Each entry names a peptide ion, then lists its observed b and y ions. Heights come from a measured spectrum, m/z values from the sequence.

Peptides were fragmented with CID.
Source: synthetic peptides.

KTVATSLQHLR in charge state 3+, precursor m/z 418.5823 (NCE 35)
175.119 3 y1
200.631 1 b4^2+
213.135 5 y3^2+
230.150 1 b2
251.155 1 b5^2+
277.164 2 y4^2+
288.203 5 y2
329.218 1 b3
333.706 5 y5^2+
351.213 1 b7^2+
377.222 3 y6^2+
400.255 3 b4
425.262 15 y3
427.746 6 y7^2+
463.264 18 y8^2+
483.772 4 b9^2+
501.303 1 b5
512.799 23 y9^2+
540.314 2 b10^2+
553.320 15 y4
563.322 100 y10^2+
588.335 6 b6
666.405 2 y5
701.419 3 b7
753.437 2 y6
829.478 1 b8
854.484 1 y7
925.521 4 y8
966.537 1 b9
1024.590 1 y9

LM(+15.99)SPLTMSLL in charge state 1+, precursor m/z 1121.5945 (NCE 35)
332.218 1 y3
348.159 1 b3
445.212 3 b4
463.258 1 y4
558.296 10 b5
564.306 2 y5
659.343 12 b6
677.390 5 y6
774.443 38 y7
790.384 41 b7
861.475 35 y8
877.416 27 b8
990.500 100 b9
1008.510 3 y9

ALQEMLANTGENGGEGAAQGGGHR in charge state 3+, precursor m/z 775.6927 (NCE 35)
242.125 1 y5^2+
306.154 1 y6^2+
312.178 5 y2
313.187 5 b3
341.673 1 y7^2+
369.199 1 y3
405.702 3 y9^2+
426.221 1 y4
442.230 5 b4
470.223 1 y10^2+
483.242 6 y5
498.734 5 y11^2+
527.245 4 y12^2+
573.270 14 b5
584.266 5 y13^2+
611.301 5 y6
648.787 7 y14^2+
677.298 36 y15^2+
682.338 6 y7
686.354 32 b6
727.822 21 y16^2+
753.375 3 y8
757.391 45 b7
784.843 17 y17^2+
810.397 6 y9
820.362 100 y18^2+
871.434 4 b8
876.904 54 y19^2+
939.439 2 y10
942.424 32 y20^2+
972.482 10 b9
996.461 2 y11
1006.946 37 y21^2+
1029.503 1 b10
1053.482 3 y12
1070.975 12 y22^2+
1158.546 1 b11
1167.525 2 y13
1272.589 1 b12
1329.610 1 b13
1353.589 1 y15
1454.637 1 y16
1515.674 1 b15
1714.770 1 b18

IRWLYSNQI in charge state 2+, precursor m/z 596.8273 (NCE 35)
260.160 10 y2
270.192 13 b2
285.182 1 b4^2+
374.203 5 y3
410.229 3 b6^2+
456.272 6 b3
461.235 14 y4
467.251 14 b7^2+
531.280 100 b8^2+
540.285 30 y8^2+
569.356 54 b4
624.299 16 y5
732.419 25 b5
737.383 1 y6
819.451 9 b6
923.462 9 y7
933.494 6 b7
1061.553 5 b8
1079.563 1 y8

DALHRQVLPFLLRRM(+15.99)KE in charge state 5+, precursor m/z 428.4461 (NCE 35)
148.060 3 y1
187.071 10 b2
198.443 1 b5^3+
212.099 1 y3^2+
219.111 1 b4^2+
241.130 1 b6^3+
274.152 1 b7^3+
276.155 1 y2
283.497 1 y6^3+
290.150 1 y4^2+
297.161 5 b5^2+
300.155 4 b3
311.847 1 b8^3+
321.192 2 y7^3+
344.198 2 b9^3+
361.191 13 b6^2+
370.215 1 y8^3+
393.221 30 b10^3+
402.566 42 y9^3+
410.725 65 b7^2+
423.191 1 y3
424.742 1 y6^2+
437.214 3 b4
440.260 6 y10^3+
467.267 42 b8^2+
468.610 8 b12^3+
473.283 34 y11^3+
481.284 29 y7^2+
515.793 10 b9^2+
515.969 10 y12^3+
520.644 1 b13^3+
554.818 22 y8^2+
568.003 8 y13^3+
572.677 5 b14^3+
579.292 1 y4
589.327 9 b10^2+
593.315 7 b5
603.345 100 y9^2+
613.689 14 y14^3+
621.689 1 b15^3+
659.887 5 y10^2+
664.388 1 b16^3+
675.063 1 y16^3+
702.411 1 b12^2+
709.421 4 y11^2+
721.374 1 b6
735.393 1 y5
773.450 1 y12^2+
780.462 1 b13^2+
820.442 1 b7
848.477 1 y6
851.501 1 y13^2+
933.526 1 b8
976.572 1 y15^2+

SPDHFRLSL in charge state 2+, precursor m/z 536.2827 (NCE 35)
185.092 6 b2
219.093 10 b4^2+
219.134 10 y2
300.119 13 b3
332.218 3 y3
370.677 20 b6^2+
386.727 100 y6^2+
427.219 27 b7^2+
437.178 11 b4
444.240 68 y7^2+
470.735 72 b8^2+
488.319 29 y4
492.767 52 y8^2+
584.246 7 b5
635.388 74 y5
740.347 10 b6
772.446 53 y6
853.432 6 b7
887.473 24 y7
940.464 2 b8
984.526 1 y8

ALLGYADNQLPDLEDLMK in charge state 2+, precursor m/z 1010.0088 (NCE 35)
298.213 1 b3
355.234 1 b4
391.237 1 y3
506.264 6 y4
518.297 2 b5
537.281 1 y9^2+
589.334 3 b6
601.310 1 y10^2+
635.307 5 y5
658.332 1 y11^2+
704.361 3 b7
748.391 5 y6
751.364 1 y13^2+
818.404 2 b8
832.895 2 y14^2+
861.406 3 y15^2+
863.418 3 y7
917.948 14 y16^2+
946.463 11 b9
960.471 100 y8
974.490 1 y17^2+
1059.547 25 b10
1073.555 27 y9
1156.600 1 b11
1201.613 5 y10
1271.627 2 b12
1315.656 8 y11
1384.711 3 b13
1430.683 11 y12
1501.720 11 y13
1513.753 3 b14
1628.780 1 b15
1664.784 2 y14
1721.805 2 y15
1741.864 1 b16
1834.889 1 y16
1872.905 1 b17

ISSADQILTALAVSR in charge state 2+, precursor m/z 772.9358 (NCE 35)
262.151 16 y2
288.155 1 b3
359.193 2 b4
359.216 2 y7^2+
361.219 21 y3
432.257 42 y4
472.300 1 y9^2+
474.219 7 b5
536.330 5 y10^2+
545.341 37 y5
593.843 2 y11^2+
602.278 11 b6
616.378 36 y6
629.362 1 y12^2+
672.878 8 y13^2+
715.362 28 b7
716.394 11 y14^2+
717.425 70 y7
828.446 15 b8
830.509 100 y8
929.494 6 b9
943.594 35 y9
1000.531 16 b10
1071.652 27 y10
1113.615 18 b11
1184.652 13 b12
1186.679 19 y11
1257.716 5 y12
1283.721 18 b13
1344.748 6 y13
1370.753 2 b14
1431.780 1 y14

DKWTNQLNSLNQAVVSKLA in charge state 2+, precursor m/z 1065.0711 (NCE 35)
331.234 3 y3
418.266 13 y4
430.208 5 b3
465.274 1 y9^2+
517.334 16 y5
531.256 6 b4
544.262 1 b9^2+
565.332 2 y11^2+
616.403 8 y6
622.354 1 y12^2+
645.299 3 b5
687.440 6 y7
742.925 3 y14^2+
757.373 8 b13^2+
773.358 5 b6
799.947 2 y15^2+
806.908 5 b14^2+
815.499 5 y8
850.471 4 y16^2+
856.442 6 b15^2+
886.442 16 b7
899.958 4 b16^2+
929.541 19 y9
943.510 13 y17^2+
964.005 6 b17^2+
1000.485 18 b8
1007.558 47 y18^2+
1020.547 100 b18^2+
1042.625 15 y10
1087.517 4 b9
1129.658 16 y11
1200.601 14 b10
1243.700 28 y12
1314.644 9 b11
1356.785 18 y13
1442.702 8 b12
1484.843 8 y14
1513.739 10 b13
1598.886 10 y15
1612.808 34 b14
1699.934 11 y16
1711.876 30 b15
1798.908 6 b16
1886.013 3 y17
1927.003 1 b17

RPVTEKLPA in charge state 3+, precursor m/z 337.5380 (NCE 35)
127.584 1 b2^2+
177.118 3 b3^2+
187.108 10 y2
227.642 26 b4^2+
254.161 69 b2
279.168 9 y5^2+
292.164 9 b5^2+
300.192 4 y3
329.692 42 y6^2+
353.230 42 b3
356.211 5 b6^2+
379.226 100 y7^2+
412.753 71 b7^2+
428.287 16 y4
454.277 8 b4
461.279 32 b8^2+
557.329 49 y5
583.320 1 b5
658.377 8 y6
711.415 1 b6

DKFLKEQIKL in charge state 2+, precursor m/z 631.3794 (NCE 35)
244.129 9 b2
260.197 16 y2
373.281 13 y3
379.742 1 y6^2+
381.213 1 b6^2+
391.198 14 b3
436.284 2 y7^2+
445.243 1 b7^2+
501.340 11 y4
501.785 11 b8^2+
504.282 23 b4
509.818 14 y8^2+
565.832 100 b9^2+
573.866 90 y9^2+
632.377 1 b5
758.477 30 y6
761.419 6 b6
871.561 33 y7
889.478 11 b7
1002.562 65 b8
1018.630 42 y8
1130.657 1 b9
1146.724 1 y9

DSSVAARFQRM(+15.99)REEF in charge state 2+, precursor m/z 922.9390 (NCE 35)
295.129 1 y2
344.175 1 b7^2+
389.167 1 b4
424.171 1 y3
460.204 1 b5
481.738 1 b9^2+
506.237 1 y7^2+
531.241 1 b6
580.273 3 y4
633.306 3 b11^2+
657.822 1 y9^2+
687.342 6 b7
693.341 1 y10^2+
711.357 40 b12^2+
727.308 2 y5
728.859 1 y11^2+
775.878 21 b13^2+
778.394 2 y12^2+
834.410 9 b8
840.400 71 b14^2+
865.426 100 y14^2+
962.469 3 b9
1011.468 1 y7
1118.570 3 b10
1158.536 2 y8
1265.606 1 b11
1314.637 1 y9

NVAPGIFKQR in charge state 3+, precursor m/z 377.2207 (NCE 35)
152.092 1 y2^2+
175.119 1 y1
214.119 14 b2
216.140 1 y3^2+
285.156 1 b3
289.674 1 y4^2+
303.178 1 y2
346.216 1 y5^2+
374.727 1 y6^2+
414.242 1 b8^2+
423.253 12 y7^2+
431.272 1 y3
439.230 1 b5
458.772 100 y8^2+
508.306 3 y9^2+
552.314 1 b6
578.341 1 y4
691.425 1 y5
748.446 1 y6
845.499 1 y7